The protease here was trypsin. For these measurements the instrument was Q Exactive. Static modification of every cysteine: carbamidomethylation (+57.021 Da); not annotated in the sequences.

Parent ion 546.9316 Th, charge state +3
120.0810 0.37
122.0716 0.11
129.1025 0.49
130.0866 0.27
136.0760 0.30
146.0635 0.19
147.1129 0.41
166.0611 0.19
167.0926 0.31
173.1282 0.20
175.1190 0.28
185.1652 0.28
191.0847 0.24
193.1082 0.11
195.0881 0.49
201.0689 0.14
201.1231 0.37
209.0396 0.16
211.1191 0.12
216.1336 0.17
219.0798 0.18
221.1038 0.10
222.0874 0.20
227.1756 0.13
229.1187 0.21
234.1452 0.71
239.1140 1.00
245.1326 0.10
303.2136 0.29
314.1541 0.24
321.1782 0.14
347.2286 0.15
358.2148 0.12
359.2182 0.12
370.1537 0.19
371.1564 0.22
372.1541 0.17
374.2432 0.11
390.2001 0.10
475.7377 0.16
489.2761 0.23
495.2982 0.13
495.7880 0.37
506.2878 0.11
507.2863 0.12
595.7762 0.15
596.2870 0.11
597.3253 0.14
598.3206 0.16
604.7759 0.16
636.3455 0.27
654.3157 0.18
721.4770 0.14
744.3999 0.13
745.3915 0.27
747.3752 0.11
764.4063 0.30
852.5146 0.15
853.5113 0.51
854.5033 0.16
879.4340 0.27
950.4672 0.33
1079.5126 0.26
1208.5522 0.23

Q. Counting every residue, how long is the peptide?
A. A total of 14 residues.

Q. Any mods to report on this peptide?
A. No, none to report.

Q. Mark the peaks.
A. y1 (175.1190), y2 (303.2136), y4 (489.2761), y5 (636.3455), y6 (764.4063), y7 (879.4340), y8 (950.4672), y8^2+ (475.7377), y9 (1079.5126), y10 (1208.5522), y10^2+ (604.7759), y11^2+ (654.3157), b2 (219.0798), y6-NH3 (747.3752), y10-H2O^2+ (595.7762), b2-H2O (201.0689), b3-H2O (314.1541), a2 (191.0847), imm. F (120.0810)

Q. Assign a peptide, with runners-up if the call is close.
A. MSLVEEADQFGEKR, probability 99%

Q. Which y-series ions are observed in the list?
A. y1, y2, y4, y5, y6, y7, y8, y9, y10 and y11.

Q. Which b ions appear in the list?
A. b2.